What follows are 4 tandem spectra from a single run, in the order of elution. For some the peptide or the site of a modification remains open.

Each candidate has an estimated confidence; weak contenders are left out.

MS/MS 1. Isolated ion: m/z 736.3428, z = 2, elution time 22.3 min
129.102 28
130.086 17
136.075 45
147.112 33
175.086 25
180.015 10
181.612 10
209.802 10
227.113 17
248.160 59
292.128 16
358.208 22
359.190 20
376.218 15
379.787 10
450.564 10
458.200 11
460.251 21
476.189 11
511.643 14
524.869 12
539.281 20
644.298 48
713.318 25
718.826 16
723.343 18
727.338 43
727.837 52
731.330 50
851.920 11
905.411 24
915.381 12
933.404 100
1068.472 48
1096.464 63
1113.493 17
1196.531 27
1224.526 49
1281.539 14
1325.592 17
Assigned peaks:
| m/z | ion |
|---|---|
| 147.11 | y1 +K |
| 248.16 | y2 +T |
| 376.22 | y3 +Q |
| 539.28 | y4 +Y |
| 644.30 | b6 |
| 731.33 | b7 +S |
| 933.40 | b8 +W[Oxidation] |
| 1096.46 | b9 +Y |
| 1224.53 | b10 +Q |
| 129.10 | y1-H2O |
| 130.09 | y1-NH3 |
| 358.21 | y3-H2O |
| 359.19 | y3-NH3 |
| 723.34 | y5-H2O |
| 227.11 | b2-NH3 |
| 713.32 | b7-H2O |
| 458.20 | b8-H2O++ |
| 905.41 | a8 |
| 1068.47 | a9 |
| 1196.53 | a10 |
| 727.34 | p-H2O++ |
| 292.13 | int YQ |
| 136.08 | imm. Y |
| 727.84 | p-H2O++ isotope |
Matches: {"SRAEAESW[Oxidation]YQTK": 0.90}
Matched intensity: 79% | Measured neutral mass: 1470.671 Da

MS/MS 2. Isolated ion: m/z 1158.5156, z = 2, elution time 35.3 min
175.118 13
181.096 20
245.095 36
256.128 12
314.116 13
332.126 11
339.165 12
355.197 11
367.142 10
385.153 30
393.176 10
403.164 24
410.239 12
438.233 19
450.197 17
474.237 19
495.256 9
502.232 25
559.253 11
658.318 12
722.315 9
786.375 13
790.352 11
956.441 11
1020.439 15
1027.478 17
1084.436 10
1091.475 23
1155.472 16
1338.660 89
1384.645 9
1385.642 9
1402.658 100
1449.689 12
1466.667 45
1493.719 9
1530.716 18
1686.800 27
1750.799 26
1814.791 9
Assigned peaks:
| m/z | ion |
|---|---|
| 175.12 | y1 +R |
| 1084.44 | y9 |
| 1155.47 | y10 +A |
| 1466.67 | y13 +PTL |
| 1814.79 | y16 +GYQ |
| 245.10 | b2 +M[Oxidation]P |
| 332.13 | b3 +S |
| 403.16 | b4 +A |
| 502.23 | b5 +V |
| 559.25 | b6 +G |
| 722.32 | b7 +Y |
| 181.10 | b2-CH4SO |
| 314.12 | b3-H2O |
| 339.17 | b4-CH4SO |
| 385.15 | b4-H2O |
| 438.23 | b5-CH4SO |
| 495.26 | b6-CH4SO |
| 658.32 | b7-CH4SO |
| 786.38 | b8-CH4SO |
| 474.24 | a5 |
| 256.13 | int PSA |
| 355.20 | int PSAV |
Matches: {"M[Oxidation]PSAVGYQPTLATEM[Dioxidation]GAMQER": 0.50, "M[Oxidation]PSAVGYQPTLATEMGAM[Dioxidation]QER": 0.30, "MP[Oxidation]SAVGYQPTLATEM[Dioxidation]GAMQER": 0.05}
Protein match: ATP synthase subunit beta (atpD, A5FLS1) | Residues: 301-321 | Measured neutral mass: 2315.017 Da

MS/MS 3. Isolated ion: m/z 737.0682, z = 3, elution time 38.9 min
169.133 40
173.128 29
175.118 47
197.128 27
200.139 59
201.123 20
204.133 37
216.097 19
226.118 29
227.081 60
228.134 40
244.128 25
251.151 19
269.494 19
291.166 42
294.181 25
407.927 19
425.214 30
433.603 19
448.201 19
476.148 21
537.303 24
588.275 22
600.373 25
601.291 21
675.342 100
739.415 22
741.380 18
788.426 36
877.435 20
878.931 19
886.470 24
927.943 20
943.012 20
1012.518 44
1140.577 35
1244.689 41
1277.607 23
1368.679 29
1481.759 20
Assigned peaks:
| m/z | ion |
|---|---|
| 175.12 | y1 +R |
| 675.34 | y6 |
| 788.43 | y7 +I |
| 1012.52 | y9 +SH |
| 1140.58 | y10 +Q |
| 1368.68 | y12 +EV |
| 1481.76 | y13 +L |
| 741.38 | y13++ |
| 244.13 | b2 +KD |
| 601.29 | y5-NH3 |
| 226.12 | b2-H2O |
Matches: {"KDGTLLVLEVQSHIGENTVR at M+1": 0.90}
Matched intensity: 33% | Protein match: ATP synthase subunit beta (atpD, A5FLS1) | Residues: 39-58 | Measured neutral mass: 2208.183 Da (M+1 peak)

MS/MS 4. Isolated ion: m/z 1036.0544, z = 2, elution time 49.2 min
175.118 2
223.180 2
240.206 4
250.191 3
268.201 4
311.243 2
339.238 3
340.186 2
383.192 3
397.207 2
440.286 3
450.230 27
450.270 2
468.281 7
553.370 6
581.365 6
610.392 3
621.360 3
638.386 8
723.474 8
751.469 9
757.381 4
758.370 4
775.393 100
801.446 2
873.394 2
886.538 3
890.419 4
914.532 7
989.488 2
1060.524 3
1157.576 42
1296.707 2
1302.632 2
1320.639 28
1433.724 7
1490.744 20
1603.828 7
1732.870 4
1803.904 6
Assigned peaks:
| m/z | ion |
|---|---|
| 175.12 | y1 +R |
| 450.23 | y4 +STS |
| 775.39 | y7 +PLD |
| 890.42 | y8 +D |
| 989.49 | y9 +V |
| 1060.52 | y10 +A |
| 1157.58 | y11 +P |
| 1320.64 | y12 +Y |
| 1433.72 | y13 +I |
| 1490.74 | y14 +G |
| 1603.83 | y15 +L |
| 1732.87 | y16 +E |
| 1803.90 | y17 +A |
| 268.20 | b2 +[Delta:H(2)C(2)]-KI |
| 339.24 | b3 +A |
| 468.28 | b4 +E |
| 581.37 | b5 +L |
| 638.39 | b6 +G |
| 751.47 | b7 +I |
| 914.53 | b8 +Y |
| 1296.71 | b12 |
| 757.38 | y7-H2O |
| 758.37 | y7-NH3 |
| 873.39 | y8-NH3 |
| 1302.63 | y12-H2O |
| 250.19 | b2-H2O |
| 450.27 | b4-H2O |
| 621.36 | b6-NH3 |
| 240.21 | a2 |
| 311.24 | a3 |
| 440.29 | a4 |
| 553.37 | a5 |
| 610.39 | a6 |
| 723.47 | a7 |
| 886.54 | a8 |
| 383.19 | int PAVD |
Matches: {"[Delta:H(2)C(2)]-KIAELGIYPAVDPLDSTSR": 0.85, "anything else": 0.15}
Matched intensity: 98% | Protein match: ATP synthase subunit beta (atpD, A5FLS1) | Residues: 364-382 | Measured neutral mass: 2070.094 Da

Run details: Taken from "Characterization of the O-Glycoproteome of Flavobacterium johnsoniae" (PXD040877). The sample was sourced from Flavobacterium johnsoniae UW101. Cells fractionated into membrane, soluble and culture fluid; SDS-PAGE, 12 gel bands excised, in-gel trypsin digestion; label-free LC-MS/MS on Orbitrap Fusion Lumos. Proteins were digested with trypsin. Note that the instrument was Orbitrap Fusion Lumos.